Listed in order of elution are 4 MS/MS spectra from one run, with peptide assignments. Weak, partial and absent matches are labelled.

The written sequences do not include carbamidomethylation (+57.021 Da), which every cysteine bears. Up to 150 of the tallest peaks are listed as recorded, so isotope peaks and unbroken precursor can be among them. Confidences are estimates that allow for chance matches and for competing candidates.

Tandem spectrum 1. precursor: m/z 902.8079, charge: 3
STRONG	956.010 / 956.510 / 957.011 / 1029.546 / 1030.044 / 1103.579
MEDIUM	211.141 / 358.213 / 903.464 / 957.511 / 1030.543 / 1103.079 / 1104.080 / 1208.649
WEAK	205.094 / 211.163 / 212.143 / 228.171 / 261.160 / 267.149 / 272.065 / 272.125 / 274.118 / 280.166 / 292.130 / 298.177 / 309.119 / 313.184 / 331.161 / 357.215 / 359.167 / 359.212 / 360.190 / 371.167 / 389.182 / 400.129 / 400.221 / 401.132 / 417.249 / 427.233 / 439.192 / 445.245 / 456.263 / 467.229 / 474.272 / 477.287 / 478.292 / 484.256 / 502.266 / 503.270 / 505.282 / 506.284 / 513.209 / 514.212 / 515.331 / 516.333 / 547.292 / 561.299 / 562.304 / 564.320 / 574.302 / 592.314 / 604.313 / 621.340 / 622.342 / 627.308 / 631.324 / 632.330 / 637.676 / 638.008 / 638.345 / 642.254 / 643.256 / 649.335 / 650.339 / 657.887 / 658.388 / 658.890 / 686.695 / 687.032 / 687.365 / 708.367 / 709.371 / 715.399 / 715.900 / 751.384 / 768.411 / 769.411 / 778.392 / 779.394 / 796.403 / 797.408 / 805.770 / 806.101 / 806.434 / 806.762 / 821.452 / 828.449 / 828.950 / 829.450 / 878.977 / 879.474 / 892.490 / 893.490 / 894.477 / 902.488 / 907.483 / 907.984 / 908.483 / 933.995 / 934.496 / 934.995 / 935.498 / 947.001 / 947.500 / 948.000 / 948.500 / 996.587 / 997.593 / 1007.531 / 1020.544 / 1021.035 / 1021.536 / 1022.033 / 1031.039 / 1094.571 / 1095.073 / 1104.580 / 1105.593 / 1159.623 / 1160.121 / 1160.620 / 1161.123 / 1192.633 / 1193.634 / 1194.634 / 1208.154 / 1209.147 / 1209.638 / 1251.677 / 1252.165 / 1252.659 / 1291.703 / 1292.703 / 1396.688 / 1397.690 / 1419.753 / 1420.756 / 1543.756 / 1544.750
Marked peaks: 515.331 [y4] | 996.587 [y9] | 715.399 [y12^2+] | 828.449 [y14^2+] | 878.977 [y15^2+] | 907.483 [y16^2+] | 956.010 [y17^2+] | 1029.546 [y18^2+] | 1103.079 [y19^2+] | 1159.623 [y20^2+] | 1208.154 [y21^2+] | 805.770 [y21^3+] | 292.130 [b3] | 389.182 [b4] | 502.266 [b5] | 649.335 [b6] | 796.403 [b7] | 947.001 [y17-H2O^2+] | 947.500 [y17-NH3^2+] | 1020.544 [y18-H2O^2+] | 1021.035 [y18-NH3^2+] | 274.118 [b3-H2O] | 484.256 [b5-H2O] | 631.324 [b6-H2O] | 778.392 [b7-H2O] | 474.272 [a5] | 621.340 [a6] | 768.411 [a7] | 211.141 [internal-PL] | 261.160 [internal-LF] | 280.166 [internal-SPL-H2O] | 298.177 [internal-SPL] | 358.213 [internal-PLF] | 445.245 [internal-FSPL] | 505.282 [internal-PLFF] | 212.143 [internal-PL 13C] | 359.212 [internal-PLF 13C] | 503.270 [b5 13C] | 506.284 [internal-PLFF 13C] | 516.333 [y4 13C] | 622.342 [a6 13C] | 632.330 [b6-H2O 13C] | 650.339 [b6 13C] | 715.900 [y12^2+ 13C] | 769.411 [a7 13C] | 779.394 [b7-H2O 13C] | 797.408 [b7 13C] | 806.101 [y21^3+ 13C] | 806.434 [y21^3+ 13C2] | 806.762 [y21^3+ 13C3] | 828.950 [y14^2+ 13C] | 829.450 [y14^2+ 13C2] | 879.474 [y15^2+ 13C] | 907.984 [y16^2+ 13C] | 908.483 [y16^2+ 13C2] | 948.000 [y17-NH3^2+ 13C] | 948.500 [y17-NH3^2+ 13C2] | 956.510 [y17^2+ 13C] | 957.011 [y17^2+ 13C2] | 957.511 [y17^2+ 13C3] | 997.593 [y9 13C] | 1021.536 [y18-NH3^2+ 13C] | 1022.033 [y18-NH3^2+ 13C2] | 1030.044 [y18^2+ 13C] | 1030.543 [y18^2+ 13C2] | 1031.039 [y18^2+ 13C3] | 1103.579 [y19^2+ 13C] | 1104.080 [y19^2+ 13C2] | 1104.580 [y19^2+ 13C3] | 1160.121 [y20^2+ 13C] | 1160.620 [y20^2+ 13C2] | 1161.123 [y20^2+ 13C3] | 1208.649 [y21^2+ 13C] | 1209.147 [y21^2+ 13C2] | 1209.638 [y21^2+ 13C3]
Best match: GFSPLFFPGTPENYRPVAVN[+0.9840]NLLR (confidence 0.80); alternatively GFSPLFFPGTPEN[+0.9840]YRPVAVNNLLR (confidence 0.10)

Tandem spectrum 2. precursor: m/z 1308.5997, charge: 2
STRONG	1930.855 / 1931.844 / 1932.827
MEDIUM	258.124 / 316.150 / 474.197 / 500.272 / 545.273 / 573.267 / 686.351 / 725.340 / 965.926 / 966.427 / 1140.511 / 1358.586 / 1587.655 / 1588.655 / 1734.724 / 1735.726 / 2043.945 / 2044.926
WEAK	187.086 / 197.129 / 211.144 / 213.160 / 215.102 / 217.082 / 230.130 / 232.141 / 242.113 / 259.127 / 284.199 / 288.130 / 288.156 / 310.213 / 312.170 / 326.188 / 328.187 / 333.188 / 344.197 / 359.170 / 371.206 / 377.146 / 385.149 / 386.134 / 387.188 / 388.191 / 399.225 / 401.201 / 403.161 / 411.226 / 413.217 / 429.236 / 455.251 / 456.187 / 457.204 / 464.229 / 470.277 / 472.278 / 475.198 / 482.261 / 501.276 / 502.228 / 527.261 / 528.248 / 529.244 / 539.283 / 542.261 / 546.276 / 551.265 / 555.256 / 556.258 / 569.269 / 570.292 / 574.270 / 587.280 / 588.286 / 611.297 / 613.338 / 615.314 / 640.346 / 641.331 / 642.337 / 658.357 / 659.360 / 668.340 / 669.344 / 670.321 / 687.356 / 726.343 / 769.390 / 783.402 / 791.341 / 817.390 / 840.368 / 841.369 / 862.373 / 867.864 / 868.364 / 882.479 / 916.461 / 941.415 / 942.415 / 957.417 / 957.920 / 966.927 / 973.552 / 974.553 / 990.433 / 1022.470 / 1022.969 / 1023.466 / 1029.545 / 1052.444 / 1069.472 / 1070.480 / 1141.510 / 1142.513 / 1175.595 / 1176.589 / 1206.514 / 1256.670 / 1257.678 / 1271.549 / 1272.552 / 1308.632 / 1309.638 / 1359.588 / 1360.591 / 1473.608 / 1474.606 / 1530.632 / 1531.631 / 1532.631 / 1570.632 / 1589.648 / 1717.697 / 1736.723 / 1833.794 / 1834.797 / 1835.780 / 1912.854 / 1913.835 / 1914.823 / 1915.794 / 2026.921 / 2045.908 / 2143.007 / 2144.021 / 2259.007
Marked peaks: 232.141 [y2] | 333.188 [y3] | 464.229 [y4] | 611.297 [y5] | 725.340 [y6] | 840.368 [y7] | 941.415 [y8] | 1069.472 [y9] | 1140.511 [y10] | 1271.549 [y11] | 1358.586 [y12] | 1473.608 [y13] | 1530.632 [y14] | 1587.655 [y15] | 1734.724 [y16] | 867.864 [y16^2+] | 1833.794 [y17] | 1930.855 [y18] | 965.926 [y18^2+] | 2043.945 [y19] | 1022.470 [y19^2+] | 2143.007 [y20] | 258.124 [b2] | 359.170 [b3] | 474.197 [b4] | 573.267 [b5] | 686.351 [b6] | 783.402 [b7] | 882.479 [b8] | 1029.545 [b9] | 1052.444 [y9-NH3] | 1570.632 [y15-NH3] | 1717.697 [y16-NH3] | 957.417 [y18-NH3^2+] | 456.187 [b4-H2O] | 555.256 [b5-H2O] | 668.340 [b6-H2O] | 230.130 [a2] | 545.273 [a5] | 658.357 [a6] | 197.129 [internal-PV] | 211.144 [internal-LP] | 213.160 [internal-VL] | 215.102 [internal-DV] | 217.082 [internal-TD] | 288.130 [internal-WT] | 310.213 [internal-VLP] | 316.150 [internal-TDV] | 328.187 [internal-DVL] | 344.197 [internal-PVF] | 377.146 [internal-DNF] | 385.149 [internal-WTD-H2O] | 403.161 [internal-WTD] | 429.236 [internal-TDVL] | 502.228 [internal-WTDV] | 259.127 [b2 13C] | 475.198 [b4 13C] | 546.276 [a5 13C] | 556.258 [b5-H2O 13C] | 574.270 [b5 13C] | 659.360 [a6 13C] | 669.344 [b6-H2O 13C] | 687.356 [b6 13C] | 726.343 [y6 13C] | 841.369 [y7 13C] | 868.364 [y16^2+ 13C] | 942.415 [y8 13C] | 957.920 [y18-NH3^2+ 13C] | 966.427 [y18^2+ 13C] | 966.927 [y18^2+ 13C2] | 1022.969 [y19^2+ 13C] | 1023.466 [y19^2+ 13C2] | 1070.480 [y9 13C] | 1141.510 [y10 13C] | 1142.513 [y10 13C2] | 1272.552 [y11 13C] | 1359.588 [y12 13C] | 1360.591 [y12 13C2] | 1474.606 [y13 13C] | 1531.631 [y14 13C] | 1532.631 [y14 13C2] | 1588.655 [y15 13C] | 1589.648 [y15 13C2] | 1735.726 [y16 13C] | 1736.723 [y16 13C2] | 1834.797 [y17 13C] | 1835.780 [y17 13C2] | 1931.844 [y18 13C] | 1932.827 [y18 13C2] | 2044.926 [y19 13C] | 2045.908 [y19 13C2] | 2144.021 [y20 13C]
Best match: AWTDVLPVFGGDSMAQTDNFMTGR (confidence 0.99)

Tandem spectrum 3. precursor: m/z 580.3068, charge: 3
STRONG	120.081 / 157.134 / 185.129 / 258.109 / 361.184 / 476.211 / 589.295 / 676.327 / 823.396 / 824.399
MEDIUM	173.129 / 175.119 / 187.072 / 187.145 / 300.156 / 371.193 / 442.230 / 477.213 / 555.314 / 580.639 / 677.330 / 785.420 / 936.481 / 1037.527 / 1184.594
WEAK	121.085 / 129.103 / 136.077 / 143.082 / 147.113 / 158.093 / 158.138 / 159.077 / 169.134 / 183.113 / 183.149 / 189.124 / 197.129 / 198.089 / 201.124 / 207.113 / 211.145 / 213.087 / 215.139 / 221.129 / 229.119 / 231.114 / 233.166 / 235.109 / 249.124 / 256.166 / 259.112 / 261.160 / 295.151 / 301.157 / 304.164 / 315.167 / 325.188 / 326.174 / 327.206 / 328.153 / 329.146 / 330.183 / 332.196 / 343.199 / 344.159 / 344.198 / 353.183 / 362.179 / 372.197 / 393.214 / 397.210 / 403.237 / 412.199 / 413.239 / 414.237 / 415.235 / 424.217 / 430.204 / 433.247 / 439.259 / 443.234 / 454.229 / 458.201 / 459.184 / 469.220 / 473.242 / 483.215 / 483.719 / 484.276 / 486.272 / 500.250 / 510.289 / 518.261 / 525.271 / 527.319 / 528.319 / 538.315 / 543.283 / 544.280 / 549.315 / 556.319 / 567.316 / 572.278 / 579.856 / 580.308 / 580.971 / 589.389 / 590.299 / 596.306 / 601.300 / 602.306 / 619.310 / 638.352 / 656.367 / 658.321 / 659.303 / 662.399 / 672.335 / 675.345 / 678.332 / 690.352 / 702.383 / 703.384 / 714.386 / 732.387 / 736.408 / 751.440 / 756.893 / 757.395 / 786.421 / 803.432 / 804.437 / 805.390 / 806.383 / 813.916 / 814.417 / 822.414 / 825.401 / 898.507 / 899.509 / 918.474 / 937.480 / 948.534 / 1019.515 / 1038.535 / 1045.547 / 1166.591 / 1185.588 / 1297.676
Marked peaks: 175.119 [y1] | 304.164 [y2] | 361.184 [y3] | 476.211 [y4] | 589.295 [y5] | 295.151 [y5^2+] | 676.327 [y6] | 823.396 [y7] | 412.199 [y7^2+] | 936.481 [y8] | 1037.527 [y9] | 1184.594 [y10] | 1297.676 [y11] | 185.129 [b2] | 300.156 [b3] | 371.193 [b4] | 442.230 [b5] | 555.314 [b6] | 702.383 [b7] | 803.432 [b8] | 158.093 [y1-NH3] | 344.159 [y3-NH3] | 458.201 [y4-H2O] | 459.184 [y4-NH3] | 658.321 [y6-H2O] | 659.303 [y6-NH3] | 805.390 [y7-H2O] | 918.474 [y8-H2O] | 1019.515 [y9-H2O] | 1166.591 [y10-H2O] | 353.183 [b4-H2O] | 424.217 [b5-H2O] | 785.420 [b8-H2O] | 898.507 [b9-H2O] | 157.134 [a2] | 343.199 [a4] | 414.237 [a5] | 527.319 [a6] | 580.308 [precursor^3+] | 143.082 [internal-AA] | 159.077 [internal-DA-CO] | 173.129 [internal-SI-CO] | 183.113 [internal-SI-H2O] | 187.072 [internal-DA] | 187.145 [internal-TI-CO] | 197.129 [internal-TI-H2O] | 201.124 [internal-SI] | 207.113 [internal-FS-CO] | 215.139 [internal-TI] | 221.129 [internal-FT-CO] | 229.119 [internal-LD] | 231.114 [internal-FT-H2O] | 233.166 [internal-LF-CO] | 235.109 [internal-FS] | 249.124 [internal-FT] | 256.166 [internal-AAL] | 258.109 [internal-DAA] | 261.160 [internal-LF] | 332.196 [internal-ALF] | 403.237 [internal-AALF] | 433.247 [internal-ALFT] | 120.081 [immonium F] | 121.085 [immonium F 13C] | 158.138 [a2 13C] | 259.112 [internal-DAA 13C] | 301.157 [b3 13C] | 372.197 [b4 13C] | 443.234 [b5 13C] | 477.213 [y4 13C] | 528.319 [a6 13C] | 556.319 [b6 13C] | 590.299 [y5 13C] | 677.330 [y6 13C] | 678.332 [y6 13C2] | 703.384 [b7 13C] | 786.421 [b8-H2O 13C] | 804.437 [b8 13C] | 806.383 [y7-H2O 13C] | 824.399 [y7 13C] | 825.401 [y7 13C2] | 899.509 [b9-H2O 13C] | 937.480 [y8 13C] | 1038.535 [y9 13C] | 1185.588 [y10 13C]
Best match: ALDAALFTIFSIN[+0.9840]GER (confidence 0.99)

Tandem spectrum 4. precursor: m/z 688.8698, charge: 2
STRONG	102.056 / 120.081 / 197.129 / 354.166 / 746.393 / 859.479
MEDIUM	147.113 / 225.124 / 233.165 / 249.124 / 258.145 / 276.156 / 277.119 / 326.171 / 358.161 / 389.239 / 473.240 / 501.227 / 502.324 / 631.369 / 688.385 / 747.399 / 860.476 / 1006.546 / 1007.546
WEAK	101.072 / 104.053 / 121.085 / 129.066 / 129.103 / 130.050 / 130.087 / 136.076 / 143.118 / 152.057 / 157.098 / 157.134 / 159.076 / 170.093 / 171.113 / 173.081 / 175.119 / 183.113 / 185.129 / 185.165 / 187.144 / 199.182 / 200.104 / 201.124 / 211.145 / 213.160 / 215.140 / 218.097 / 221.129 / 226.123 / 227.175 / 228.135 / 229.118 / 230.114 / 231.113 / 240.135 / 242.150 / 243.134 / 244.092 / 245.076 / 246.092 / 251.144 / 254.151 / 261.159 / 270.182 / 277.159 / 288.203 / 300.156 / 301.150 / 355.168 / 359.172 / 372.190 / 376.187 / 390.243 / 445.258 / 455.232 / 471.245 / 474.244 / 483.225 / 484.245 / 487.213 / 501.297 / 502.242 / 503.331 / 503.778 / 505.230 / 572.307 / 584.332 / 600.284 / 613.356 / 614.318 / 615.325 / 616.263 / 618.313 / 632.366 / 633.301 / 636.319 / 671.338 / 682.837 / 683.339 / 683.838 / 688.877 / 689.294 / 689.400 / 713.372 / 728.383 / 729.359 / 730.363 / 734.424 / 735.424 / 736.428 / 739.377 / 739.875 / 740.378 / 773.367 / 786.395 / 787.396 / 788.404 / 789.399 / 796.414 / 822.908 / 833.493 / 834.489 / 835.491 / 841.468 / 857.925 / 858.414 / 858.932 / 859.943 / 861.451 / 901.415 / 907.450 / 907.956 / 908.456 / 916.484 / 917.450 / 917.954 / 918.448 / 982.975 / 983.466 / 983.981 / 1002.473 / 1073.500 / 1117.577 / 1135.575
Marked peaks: 147.113 [y1] | 276.156 [y2] | 389.239 [y3] | 502.324 [y4] | 859.479 [y7] | 1006.546 [y8] | 503.778 [y8^2+] | 242.150 [b2] | 129.103 [y1-H2O] | 130.087 [y1-NH3] | 258.145 [y2-H2O] | 841.468 [y7-H2O] | 1117.577 [y9-H2O] | 225.124 [b2-NH3] | 354.166 [b3-NH3] | 614.318 [b5-NH3] | 101.072 [a1] | 688.877 [precursor^2+] | 199.182 [internal-IL-CO] | 201.124 [internal-LD-CO] | 215.140 [internal-LE-CO] | 227.175 [internal-IL] | 229.118 [internal-LD] | 233.165 [internal-FL-CO] | 243.134 [internal-LE] | 245.076 [internal-DE] | 249.124 [internal-EF-CO] | 261.159 [internal-FL] | 277.119 [internal-EF] | 358.161 [internal-LDE] | 376.187 [internal-FLD] | 471.245 [internal-LDEI] | 505.230 [internal-EFLD] | 102.056 [immonium E] | 120.081 [immonium F] | 121.085 [immonium F 13C] | 226.123 [b2-NH3 13C] | 277.159 [y2 13C] | 355.168 [b3-NH3 13C] | 390.243 [y3 13C] | 503.331 [y4 13C] | 615.325 [b5-NH3 13C] | 860.476 [y7 13C] | 1007.546 [y8 13C]
Best match: QLEFLDEILEK (confidence 0.99)

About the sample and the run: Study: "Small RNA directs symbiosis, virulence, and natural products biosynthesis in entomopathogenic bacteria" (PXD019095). The material is from Photorhabdus laumondii. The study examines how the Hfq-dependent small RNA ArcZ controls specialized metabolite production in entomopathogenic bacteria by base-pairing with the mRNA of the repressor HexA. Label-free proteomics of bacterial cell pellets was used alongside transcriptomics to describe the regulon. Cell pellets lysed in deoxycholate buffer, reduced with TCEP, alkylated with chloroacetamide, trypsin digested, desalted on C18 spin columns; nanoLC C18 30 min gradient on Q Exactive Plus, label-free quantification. Proteins were digested with trypsin.